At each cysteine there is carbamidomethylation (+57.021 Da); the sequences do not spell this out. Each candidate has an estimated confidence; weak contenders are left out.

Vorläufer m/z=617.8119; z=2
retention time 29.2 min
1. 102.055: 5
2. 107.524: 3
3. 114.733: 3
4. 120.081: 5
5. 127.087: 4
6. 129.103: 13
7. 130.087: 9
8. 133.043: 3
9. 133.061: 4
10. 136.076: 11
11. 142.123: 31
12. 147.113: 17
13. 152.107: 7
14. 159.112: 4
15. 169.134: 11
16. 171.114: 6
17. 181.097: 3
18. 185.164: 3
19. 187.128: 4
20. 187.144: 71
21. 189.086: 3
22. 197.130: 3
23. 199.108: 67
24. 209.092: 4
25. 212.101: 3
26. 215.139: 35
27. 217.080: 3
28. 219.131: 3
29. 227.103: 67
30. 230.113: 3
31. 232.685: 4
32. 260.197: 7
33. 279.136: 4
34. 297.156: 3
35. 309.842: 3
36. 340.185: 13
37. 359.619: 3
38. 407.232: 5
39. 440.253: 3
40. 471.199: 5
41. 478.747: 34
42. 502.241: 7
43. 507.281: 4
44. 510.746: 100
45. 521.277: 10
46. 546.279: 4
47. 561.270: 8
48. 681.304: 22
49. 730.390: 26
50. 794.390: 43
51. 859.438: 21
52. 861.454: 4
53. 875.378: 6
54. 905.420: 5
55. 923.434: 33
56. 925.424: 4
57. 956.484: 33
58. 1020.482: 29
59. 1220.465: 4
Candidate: ITPELCNM(ox)LK
Est. probability: 0.99
Intensity explained: 81%
Order taken from the database: none
Matched peaks: 147.113 y1 +K, 260.197 y2 +L, 407.232 y3 +M(ox), 521.277 y4 +N, 681.304 y5 +C, 794.390 y6 +L, 923.434 y7 +E, 1020.482 y8 +P, 510.746 y8++, 561.270 y9++ +T, 215.139 b2 +IT, 129.103 y1-H2O, 130.087 y1-NH3, 730.390 y6-CH4SO, 859.438 y7-CH4SO, 905.420 y7-H2O, 956.484 y8-CH4SO, 478.747 y8-CH4SO++, 197.130 b2-H2O, 187.144 a2, 171.114 TP-CO internal, 181.097 TP-H2O internal, 199.108 TP internal, 209.092 PE-H2O internal, 227.103 PE internal, 340.185 PEL internal, 102.055 imm(E), 133.043 imm(C(cam))

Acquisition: Enzymatic digestion was performed using trypsin. Fragment spectra were generated by HCD and measured on Q Exactive HF.